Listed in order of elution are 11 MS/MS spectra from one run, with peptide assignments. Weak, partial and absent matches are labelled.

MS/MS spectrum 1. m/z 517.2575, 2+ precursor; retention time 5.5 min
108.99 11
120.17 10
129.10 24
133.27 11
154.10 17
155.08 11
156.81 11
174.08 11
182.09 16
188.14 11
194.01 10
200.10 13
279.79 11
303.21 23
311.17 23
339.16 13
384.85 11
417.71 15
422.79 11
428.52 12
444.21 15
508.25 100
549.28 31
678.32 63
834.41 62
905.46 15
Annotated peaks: 303.21 = y2 +RK, 549.28 = y4 +MD, 678.32 = y5 +E, 834.41 = y7 +GV, 417.71 = y7++, 905.46 = y8 +A, 200.10 = b2 +QA, 444.21 = b8++, 129.10 = y1-H2O, 182.09 = b2-H2O, 339.16 = b4-NH3, 508.25 = prec-H2O++
Match: QAGVEMDRK - 0.99
Protein: Large ribosomal subunit protein bL20 (rplT, A0A4P9C512); Location: 85-93; Order not shown by the fragments: G3-V4, M6-D7

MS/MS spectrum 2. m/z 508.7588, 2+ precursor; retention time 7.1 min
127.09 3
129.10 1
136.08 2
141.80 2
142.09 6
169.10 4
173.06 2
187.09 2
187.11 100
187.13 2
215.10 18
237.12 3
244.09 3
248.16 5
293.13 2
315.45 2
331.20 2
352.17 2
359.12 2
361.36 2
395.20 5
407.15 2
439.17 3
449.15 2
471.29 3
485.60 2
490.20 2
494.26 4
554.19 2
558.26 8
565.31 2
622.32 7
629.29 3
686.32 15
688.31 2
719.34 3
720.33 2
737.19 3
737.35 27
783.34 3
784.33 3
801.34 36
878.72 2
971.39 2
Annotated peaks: no assignments
Match: not identified

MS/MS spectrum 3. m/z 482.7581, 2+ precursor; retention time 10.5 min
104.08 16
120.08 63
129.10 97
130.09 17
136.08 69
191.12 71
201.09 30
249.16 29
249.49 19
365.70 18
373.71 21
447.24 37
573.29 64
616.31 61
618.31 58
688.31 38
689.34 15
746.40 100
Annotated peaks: no assignments
Match: no confident match

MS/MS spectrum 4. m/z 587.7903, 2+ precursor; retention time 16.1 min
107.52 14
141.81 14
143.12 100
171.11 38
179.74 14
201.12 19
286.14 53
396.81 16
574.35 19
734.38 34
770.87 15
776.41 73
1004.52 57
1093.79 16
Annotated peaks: no assignments
Match: no confident match

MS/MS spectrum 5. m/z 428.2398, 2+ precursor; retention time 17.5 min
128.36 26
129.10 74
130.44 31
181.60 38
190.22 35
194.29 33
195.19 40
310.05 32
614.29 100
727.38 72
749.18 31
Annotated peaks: 727.38 = y6, 129.10 = y1-H2O
Match: KKSMFSK - 0.60

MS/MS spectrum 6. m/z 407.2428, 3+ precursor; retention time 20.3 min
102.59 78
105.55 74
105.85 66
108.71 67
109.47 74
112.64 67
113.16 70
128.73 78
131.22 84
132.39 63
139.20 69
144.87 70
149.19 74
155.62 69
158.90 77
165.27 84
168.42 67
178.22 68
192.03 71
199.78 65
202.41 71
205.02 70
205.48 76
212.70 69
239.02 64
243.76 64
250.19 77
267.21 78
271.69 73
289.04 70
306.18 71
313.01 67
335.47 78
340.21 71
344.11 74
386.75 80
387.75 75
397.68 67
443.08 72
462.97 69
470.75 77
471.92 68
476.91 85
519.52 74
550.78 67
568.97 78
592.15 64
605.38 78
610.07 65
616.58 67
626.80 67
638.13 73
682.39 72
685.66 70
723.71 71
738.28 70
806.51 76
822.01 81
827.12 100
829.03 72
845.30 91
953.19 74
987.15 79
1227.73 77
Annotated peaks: no assignments
Match: no confident match

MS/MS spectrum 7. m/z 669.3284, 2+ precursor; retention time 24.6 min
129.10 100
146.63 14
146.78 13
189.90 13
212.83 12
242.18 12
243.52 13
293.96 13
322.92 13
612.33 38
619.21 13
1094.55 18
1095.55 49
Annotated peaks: 242.18 = b2 +KI
Match: KIM[Oxidation]LYDNDPGR - 0.35

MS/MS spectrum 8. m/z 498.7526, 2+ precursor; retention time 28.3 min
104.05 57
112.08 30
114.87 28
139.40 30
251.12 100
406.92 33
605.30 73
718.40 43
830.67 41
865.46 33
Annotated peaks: 605.30 = y5, 718.40 = y6 +L, 865.46 = y7 +F, 251.12 = a2, 104.05 = immonium M
Match: MFLGTNWK - 0.90
Protein: Triosephosphate isomerase (CPZ25_014530, A0A4P9CCL6); Location: 4-11; Order not shown by the fragments: G4-K8

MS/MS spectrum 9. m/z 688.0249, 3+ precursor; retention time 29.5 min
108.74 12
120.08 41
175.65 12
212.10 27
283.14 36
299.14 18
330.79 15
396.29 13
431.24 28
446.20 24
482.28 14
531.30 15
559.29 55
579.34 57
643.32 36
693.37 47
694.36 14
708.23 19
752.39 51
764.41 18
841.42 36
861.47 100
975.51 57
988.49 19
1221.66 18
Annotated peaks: no assignments
Match: no confident match

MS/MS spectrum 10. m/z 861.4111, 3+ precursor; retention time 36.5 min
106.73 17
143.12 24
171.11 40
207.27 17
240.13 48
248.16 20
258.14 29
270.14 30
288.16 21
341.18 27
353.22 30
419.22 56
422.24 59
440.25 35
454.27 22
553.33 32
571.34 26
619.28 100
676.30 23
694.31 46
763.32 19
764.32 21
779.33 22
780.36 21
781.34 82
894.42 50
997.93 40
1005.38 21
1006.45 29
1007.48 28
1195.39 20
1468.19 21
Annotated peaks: no assignments
Match: no reliable match

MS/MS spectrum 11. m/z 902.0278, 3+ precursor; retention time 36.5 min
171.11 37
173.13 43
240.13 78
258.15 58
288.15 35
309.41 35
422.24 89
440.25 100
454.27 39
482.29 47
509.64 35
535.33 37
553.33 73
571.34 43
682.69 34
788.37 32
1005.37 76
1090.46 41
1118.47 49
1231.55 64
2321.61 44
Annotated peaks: no assignments
Match: not identified

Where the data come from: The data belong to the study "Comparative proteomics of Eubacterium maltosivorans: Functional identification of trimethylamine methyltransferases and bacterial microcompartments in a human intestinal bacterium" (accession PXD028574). The sample was sourced from Eubacterium maltosivorans. Cell pellets were sonicated, reduced (DTT), denatured (urea), alkylated (acrylamide), cleaned up by PAC on speedbeads, trypsin-digested overnight; peptides analysed by nanoLC-MS/MS on an Orbitrap Exploris 480. Sample details: material: cells; medium: basal medium with 2.5 g/L peptone and 2.5 g/L yeast extract; treatment: choline; dose: 20 mM; time: late exponential phase. Digest: trypsin. How were the spectra acquired? On Orbitrap Exploris 480, using HCD.